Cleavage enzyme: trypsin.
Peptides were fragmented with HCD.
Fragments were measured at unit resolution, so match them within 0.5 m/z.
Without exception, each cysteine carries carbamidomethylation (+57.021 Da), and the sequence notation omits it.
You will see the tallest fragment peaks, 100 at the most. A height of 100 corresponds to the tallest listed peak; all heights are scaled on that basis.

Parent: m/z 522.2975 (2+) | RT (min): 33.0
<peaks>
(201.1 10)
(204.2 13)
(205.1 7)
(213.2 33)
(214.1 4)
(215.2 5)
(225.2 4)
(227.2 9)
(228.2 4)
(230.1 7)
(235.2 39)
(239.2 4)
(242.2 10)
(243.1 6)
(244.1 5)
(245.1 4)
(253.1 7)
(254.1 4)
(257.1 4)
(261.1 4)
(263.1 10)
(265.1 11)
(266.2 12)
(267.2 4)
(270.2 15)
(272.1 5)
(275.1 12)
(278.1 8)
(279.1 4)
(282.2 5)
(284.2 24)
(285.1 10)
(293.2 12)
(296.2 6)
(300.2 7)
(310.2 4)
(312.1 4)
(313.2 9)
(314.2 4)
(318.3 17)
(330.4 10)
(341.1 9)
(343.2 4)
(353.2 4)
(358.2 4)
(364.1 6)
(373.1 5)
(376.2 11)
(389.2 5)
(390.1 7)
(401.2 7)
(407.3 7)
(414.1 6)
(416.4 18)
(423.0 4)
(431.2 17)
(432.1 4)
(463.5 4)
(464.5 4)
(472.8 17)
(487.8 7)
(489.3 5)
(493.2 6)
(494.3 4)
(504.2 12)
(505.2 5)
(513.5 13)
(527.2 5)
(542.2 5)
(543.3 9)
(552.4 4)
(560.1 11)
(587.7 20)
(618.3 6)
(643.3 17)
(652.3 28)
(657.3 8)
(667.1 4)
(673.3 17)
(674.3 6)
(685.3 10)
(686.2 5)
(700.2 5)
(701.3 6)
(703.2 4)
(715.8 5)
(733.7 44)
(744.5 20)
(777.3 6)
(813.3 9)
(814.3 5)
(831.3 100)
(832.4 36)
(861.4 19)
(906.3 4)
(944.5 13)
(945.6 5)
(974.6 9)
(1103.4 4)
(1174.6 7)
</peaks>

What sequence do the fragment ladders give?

The precursor ion (m/z 522.2975, charge 2+) has a neutral mass of 1042.580 Da.

y ions, from the C-terminus, starting at water plus a proton (19.018):
y2 284.2: +265.2 = a mass that would fit H + K/Q
y3 431.2: +147.0 = F
y4 560.1: +128.9 = E
y5 673.3: +113.2 = L/I
y6 744.5: +71.2 = A
y7 831.3: +86.8 = S
y8 944.5: +113.2 = L/I
Gap between the last y ion and the whole peptide (MH+): 99.1 = V

b ions, from the N-terminus, starting at a proton (1.007):
b2 213.2: +212.2 = a mass that would fit D + P, or L/I + V
b3 300.2: +87.0 = S

What the steps support is VLSALEF(265.2 Da); they leave the rest open. L is written for L/I.

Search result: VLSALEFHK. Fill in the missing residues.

265.2 Da is HK, whose residues add up to 265.154.
The whole peptide comes to 1042.581 Da, against 1042.580 measured.

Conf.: 99%
What each peak is: 284.2 = y2 | 431.2 = y3 | 560.1 = y4 | 673.3 = y5 | 744.5 = y6 | 831.3 = y7 | 416.4 = y7^2 | 944.5 = y8 | 472.8 = y8^2 | 213.2 = b2 | 300.2 = b3 | 266.2 = y2-18 | 542.2 = y4-18 | 543.3 = y4-17 | 282.2 = b3-18 | 353.2 = b4-18 | 272.1 = a3 | 343.2 = a4 | 513.5 = precursor-18^2 | 432.1 = y3 13C | 674.3 = y5 13C | 832.4 = y7 13C | 945.6 = y8 13C